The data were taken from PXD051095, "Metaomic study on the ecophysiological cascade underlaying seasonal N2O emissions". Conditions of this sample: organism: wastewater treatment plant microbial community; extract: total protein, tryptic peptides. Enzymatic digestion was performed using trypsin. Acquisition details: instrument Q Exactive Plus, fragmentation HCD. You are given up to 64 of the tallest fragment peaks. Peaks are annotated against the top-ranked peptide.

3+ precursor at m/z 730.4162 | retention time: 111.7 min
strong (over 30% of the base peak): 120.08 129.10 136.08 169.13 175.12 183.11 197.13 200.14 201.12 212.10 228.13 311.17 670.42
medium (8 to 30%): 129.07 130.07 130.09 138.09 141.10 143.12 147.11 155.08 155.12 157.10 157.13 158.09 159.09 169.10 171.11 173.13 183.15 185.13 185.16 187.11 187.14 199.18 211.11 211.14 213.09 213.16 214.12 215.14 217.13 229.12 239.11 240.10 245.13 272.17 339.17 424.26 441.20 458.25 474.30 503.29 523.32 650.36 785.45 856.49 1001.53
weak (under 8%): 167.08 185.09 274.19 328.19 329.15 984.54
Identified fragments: y6 at 670.42 | a2 at 200.14 | y1 at 175.12 | int. PNV at 311.17 | b2 at 228.13 | int. LPNV at 424.26 | int. PNVLV at 523.32 | y4 at 474.30 | y7 at 785.45 | y8 at 856.49 | b2-NH3 at 211.11 | y1-NH3 at 158.09 | y2 at 274.19 | y9 at 984.54
Suggested sequence: NLPNVLVVEVQQADPVSLVR
Confidence in the match: good
Competing matches: none found
Modified residues: none
Molecular formula: C97H165N27O30
Calculated monoisotopic mass: 2188.2216 Da
Precursor error: +2.4 ppm
Cleavages seen: 8 of 19
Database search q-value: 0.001
Measured neutral mass: 2188.227 Da
Order not shown by the fragments: N1-L2, P3-Q11, P15-V16, S17-L18